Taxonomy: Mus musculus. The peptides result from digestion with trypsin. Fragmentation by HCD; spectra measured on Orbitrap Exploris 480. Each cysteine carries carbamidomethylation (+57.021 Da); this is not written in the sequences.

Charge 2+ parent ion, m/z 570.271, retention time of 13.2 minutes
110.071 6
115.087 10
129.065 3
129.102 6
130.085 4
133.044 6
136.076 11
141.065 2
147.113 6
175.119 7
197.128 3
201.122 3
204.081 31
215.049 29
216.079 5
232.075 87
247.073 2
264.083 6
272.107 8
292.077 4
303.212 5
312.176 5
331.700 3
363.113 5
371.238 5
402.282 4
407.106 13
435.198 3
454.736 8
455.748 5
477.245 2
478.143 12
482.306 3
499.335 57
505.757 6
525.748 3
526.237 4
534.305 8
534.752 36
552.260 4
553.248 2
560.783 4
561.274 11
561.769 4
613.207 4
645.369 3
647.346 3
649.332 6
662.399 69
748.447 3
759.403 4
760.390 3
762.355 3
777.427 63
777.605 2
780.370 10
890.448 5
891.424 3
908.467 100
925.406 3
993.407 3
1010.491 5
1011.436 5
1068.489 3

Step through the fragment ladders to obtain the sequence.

The neutral mass calculated from the precursor m/z 570.271 and charge 2+ is 1138.527 Da.

Series: y; read from: C-terminus; start: water plus a proton (19.018):
y1 147.113: +128.095 = K
y2 303.212: +156.099 = R
y3 402.282: +99.070 = V
y4 499.335: +97.053 = P
y5 662.399: +163.064 = Y
y6 777.427: +115.028 = D
y7 908.467: +131.040 = M
y8 1068.489: +160.022 = C(+57.02)
The last y ion falls 71.05 short of MH+, which corresponds to A

b ions read from the N-terminal end; the starting point is a proton (1.007):
b2 232.075: +231.068 = perhaps A + C(+57.02) (order unknown)
b3 363.113: +131.038 = M
b4 478.143: +115.030 = D

The match is the peptide ACMDYPVRK. Its calculated mass is 1138.526 Da.

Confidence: 99%
Annotation: 129.102 (y1-H2O), 130.085 (y1-NH3), 133.044 (C(cam) immonium), 136.076 (Y immonium), 147.113 (y1), 197.128 (internal PV), 204.081 (a2), 232.075 (b2), 247.073 (internal MD), 264.083 (internal CM-CO), 292.077 (internal CM), 303.212 (y2), 331.700 (y5++), 363.113 (b3), 402.282 (y3), 407.106 (internal CMD), 454.736 (y7++), 478.143 (b4), 482.306 (y4-NH3), 499.335 (y4), 525.748 (y8-H2O++), 526.237 (y8-NH3++), 534.752 (y8++), 645.369 (y5-NH3), 662.399 (y5), 777.427 (y6), 890.448 (y7-H2O), 908.467 (y7), 1068.489 (y8)